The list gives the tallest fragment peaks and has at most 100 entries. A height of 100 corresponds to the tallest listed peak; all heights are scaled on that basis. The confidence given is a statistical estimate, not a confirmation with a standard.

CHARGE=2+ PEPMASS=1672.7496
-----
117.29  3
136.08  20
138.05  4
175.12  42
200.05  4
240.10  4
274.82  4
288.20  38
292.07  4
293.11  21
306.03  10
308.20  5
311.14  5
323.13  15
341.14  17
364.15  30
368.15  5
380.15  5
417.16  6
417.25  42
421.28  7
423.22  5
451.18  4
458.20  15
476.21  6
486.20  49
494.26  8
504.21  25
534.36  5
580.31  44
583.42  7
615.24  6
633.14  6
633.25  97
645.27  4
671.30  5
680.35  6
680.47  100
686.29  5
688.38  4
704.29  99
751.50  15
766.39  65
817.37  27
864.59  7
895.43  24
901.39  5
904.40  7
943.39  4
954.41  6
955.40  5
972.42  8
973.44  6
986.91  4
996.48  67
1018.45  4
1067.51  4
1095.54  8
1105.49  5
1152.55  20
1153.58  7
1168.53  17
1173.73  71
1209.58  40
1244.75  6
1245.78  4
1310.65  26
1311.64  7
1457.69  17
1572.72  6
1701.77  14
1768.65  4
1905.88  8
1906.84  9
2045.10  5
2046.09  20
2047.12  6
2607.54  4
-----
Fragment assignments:
- b7-NH3, 704.29
- b6-NH3, 633.25
- y7, 996.48
- y5, 766.39
- y4, 580.31
- y3, 417.25
- y1, 175.12
- y10, 1209.58
- y2, 288.20
- internal YEA, 364.15
- b8-NH3, 817.37
- y11, 1310.65
- b5-NH3, 504.21
- y6, 895.43
- internal YE, 293.11
- imm Y, 136.08
- y9, 1152.55
- y12, 1457.69
- b4-NH3, 341.14
- y14, 1701.77
- y8, 1095.54
- y16, 1905.88
- b9-NH3, 904.40
- y13, 1572.72
- internal SYE, 380.15
- b12-NH3, 1105.49
- b11-NH3, 1018.45
First choice: VNGSYEALSGGSTSEGFEDFTGGVTEWYELR
Reliability: 0.95
Modifications: none; Calculated monoisotopic mass: 3343.4793 Da; Mass error: +1.6 ppm; Matched intensity: 61%; Bonds covered: 15 of 30; From protein: Calpain-1 catalytic subunit (CAPN1, P07384); Species: Homo sapiens; Observed mass: 3343.485 Da; Stretches of unproven order: V1-E15, G16-F17

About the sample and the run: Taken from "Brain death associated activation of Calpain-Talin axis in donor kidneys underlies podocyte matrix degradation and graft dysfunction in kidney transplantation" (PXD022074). The specimen is from Homo sapiens. The protease here was trypsin. MS/MS acquired on Q Exactive HF.